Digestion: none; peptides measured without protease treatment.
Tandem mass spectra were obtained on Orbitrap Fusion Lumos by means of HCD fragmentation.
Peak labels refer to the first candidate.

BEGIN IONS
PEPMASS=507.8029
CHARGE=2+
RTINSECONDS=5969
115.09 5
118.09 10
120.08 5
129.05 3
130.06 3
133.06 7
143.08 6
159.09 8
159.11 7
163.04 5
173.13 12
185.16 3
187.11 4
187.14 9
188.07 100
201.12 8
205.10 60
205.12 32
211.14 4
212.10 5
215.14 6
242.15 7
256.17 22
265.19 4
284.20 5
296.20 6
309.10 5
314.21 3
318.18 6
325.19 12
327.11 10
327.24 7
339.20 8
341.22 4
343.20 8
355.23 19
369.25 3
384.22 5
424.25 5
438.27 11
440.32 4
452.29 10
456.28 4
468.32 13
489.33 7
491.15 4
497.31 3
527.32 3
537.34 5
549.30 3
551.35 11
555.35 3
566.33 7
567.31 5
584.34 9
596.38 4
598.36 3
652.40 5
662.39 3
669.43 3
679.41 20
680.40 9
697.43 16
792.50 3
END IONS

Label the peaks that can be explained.
205.10,y1
256.17,b3
679.41,b7-H2O
355.23,b4
697.43,b7
468.32,b5
325.19,int. LQT-H2O
680.40,b7-NH3
159.09,imm(W)
343.20,int. LQT
327.24,a4
143.08,b2
318.18,y2
284.20,int. ALV
115.09,a2
440.32,a5
596.38,b6
341.22,int. VLQ
456.28,int. LQTI
669.43,a7
792.50,b8-H2O

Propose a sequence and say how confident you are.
{"AALVLQTIW": "firm"}

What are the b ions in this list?
b2, b3, b4, b5, b6 and b7.

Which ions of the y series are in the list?
y1 and y2.

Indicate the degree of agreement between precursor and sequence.
Against the calculated m/z of 507.8028, the error is +0.3 ppm.